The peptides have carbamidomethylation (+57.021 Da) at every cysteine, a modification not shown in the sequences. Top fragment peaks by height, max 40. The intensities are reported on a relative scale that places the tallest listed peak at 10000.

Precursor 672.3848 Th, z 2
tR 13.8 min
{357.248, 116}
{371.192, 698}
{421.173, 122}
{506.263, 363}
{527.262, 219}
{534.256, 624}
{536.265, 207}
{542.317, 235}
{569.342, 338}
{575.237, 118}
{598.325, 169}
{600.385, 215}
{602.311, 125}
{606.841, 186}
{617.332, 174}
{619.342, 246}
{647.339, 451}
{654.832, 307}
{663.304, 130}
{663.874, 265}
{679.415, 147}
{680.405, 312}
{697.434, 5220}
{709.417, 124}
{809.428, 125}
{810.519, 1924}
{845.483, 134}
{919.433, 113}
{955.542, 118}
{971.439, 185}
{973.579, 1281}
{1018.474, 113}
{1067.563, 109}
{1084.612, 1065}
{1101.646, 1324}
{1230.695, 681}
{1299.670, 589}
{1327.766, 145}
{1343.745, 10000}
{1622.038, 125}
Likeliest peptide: LEQYLPSRPLK
Confidence in the match: very strong, 99%
PTMs: none; Elemental formula: C62H102N16O17; Calculated monoisotopic mass: 1342.7609 Da; Mass error: -4.3 ppm; Explained intensity: 53%; Backbone bonds with an ion: 7 of 10; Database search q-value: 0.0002; From protein: Choline/ethanolamine kinase (Chkb, O55229); Taxon: Mus musculus; Neutral mass: 1342.755 Da
Ion assignments:
  357.248 y3
  600.385 y5
  697.434 y6
  810.519 y7
  973.579 y8
  1101.646 y9
  1230.695 y10
  371.192 b3
  534.256 b4
  647.339 b5
  679.415 y6-H2O
  680.405 y6-NH3
  1084.612 y9-NH3
  542.317 y9-H2O++
  606.841 y10-H2O++
  1067.563 b9-NH3
  506.263 a4
  619.342 a5
  663.874 precursor-NH3++
  421.173 EQY internal

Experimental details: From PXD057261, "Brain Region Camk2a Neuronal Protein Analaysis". This sample is of Mus musculus origin. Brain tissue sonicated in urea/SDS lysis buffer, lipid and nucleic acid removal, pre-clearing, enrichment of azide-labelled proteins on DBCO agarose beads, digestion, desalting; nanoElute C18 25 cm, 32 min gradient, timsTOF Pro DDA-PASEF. Experimental condition: extract: BONCAT-labelled protein enrichment (DBCO beads). The enzyme used for digestion was trypsin. Note that the instrument was timsTOF Pro.